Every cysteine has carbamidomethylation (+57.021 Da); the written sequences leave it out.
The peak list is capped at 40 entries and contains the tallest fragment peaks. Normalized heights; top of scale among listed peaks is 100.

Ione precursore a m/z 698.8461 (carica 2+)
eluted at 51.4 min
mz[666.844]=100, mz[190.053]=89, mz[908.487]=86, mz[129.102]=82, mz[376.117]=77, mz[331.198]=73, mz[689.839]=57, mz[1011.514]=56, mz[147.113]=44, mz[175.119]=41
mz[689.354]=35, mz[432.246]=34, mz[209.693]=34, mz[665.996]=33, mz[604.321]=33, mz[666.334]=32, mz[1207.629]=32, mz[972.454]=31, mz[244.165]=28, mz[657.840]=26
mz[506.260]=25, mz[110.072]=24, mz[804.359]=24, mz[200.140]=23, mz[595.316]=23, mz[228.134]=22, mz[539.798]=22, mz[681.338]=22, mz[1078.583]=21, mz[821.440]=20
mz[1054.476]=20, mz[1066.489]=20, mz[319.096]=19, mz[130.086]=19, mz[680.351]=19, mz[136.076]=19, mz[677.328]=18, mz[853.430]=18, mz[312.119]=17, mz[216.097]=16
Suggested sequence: (+42.01)-M(+15.99)EGISNFKTPSK
Assignment confidence: 90%
Competing matches: none found
From protein: Lymphokine-activated killer T-cell-originated protein kinase (PBK, Q96KB5); Location: 1-12; Observed mass: 1395.678 Da; Residues whose order the peaks leave open: N6-K8, P10-S11
Peak identities: 129.102 y1-H2O | 130.086 y1-NH3 | 147.113 y1 | 190.053 b1 | 312.119 b3-CH4SO | 319.096 b2 | 331.198 y3 | 376.117 b3 | 432.246 y4 | 539.798 y10++ | 595.316 y11-H2O++ | 604.321 y11++ | 666.844 p-CH4SO++ | 689.839 p-H2O++ | 821.440 y7 | 908.487 y8 | 1066.489 b9 | 1078.583 y10 | 1207.629 y11

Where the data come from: The sample is from Homo sapiens. Experimental condition: material: cultured breast cancer cells. Proteins were digested with trypsin. Fragmented by HCD.